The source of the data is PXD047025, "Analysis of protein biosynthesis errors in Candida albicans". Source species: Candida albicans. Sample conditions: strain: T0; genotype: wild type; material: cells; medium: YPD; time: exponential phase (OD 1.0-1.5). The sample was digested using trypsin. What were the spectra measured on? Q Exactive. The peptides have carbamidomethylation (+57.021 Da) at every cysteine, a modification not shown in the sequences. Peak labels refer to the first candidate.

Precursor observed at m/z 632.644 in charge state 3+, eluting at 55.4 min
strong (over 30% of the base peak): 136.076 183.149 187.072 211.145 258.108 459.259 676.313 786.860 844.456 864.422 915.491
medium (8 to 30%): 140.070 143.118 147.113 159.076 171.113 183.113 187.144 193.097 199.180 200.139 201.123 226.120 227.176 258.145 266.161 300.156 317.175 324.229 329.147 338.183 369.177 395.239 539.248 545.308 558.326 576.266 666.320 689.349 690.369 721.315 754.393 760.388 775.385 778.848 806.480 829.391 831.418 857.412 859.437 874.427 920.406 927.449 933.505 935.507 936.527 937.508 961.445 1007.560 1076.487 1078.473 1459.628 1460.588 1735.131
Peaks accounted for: y4 (539.248), y5 +H (676.313), y6 +V (775.385), y8 +GE (961.445), y9 +D (1076.487), y12 +GYY (1459.628), y13^2 +L (786.860), b2 +IP (211.145), b3 +I (324.229), b8 (935.507), y12-H2O^2 (721.315), a2 (183.149), imm(Y) (136.076)
Call: IPILGYYDGEVHKYDN, high
Molecular formula: C88H126N20O27; Calculated monoisotopic mass: 1894.9101 Da; Backbone bonds with an ion: 8 of 15; From protein: Ribosome assembly factor mrt4 (MRT4, Q5AC00); Neutral mass: 1894.910 Da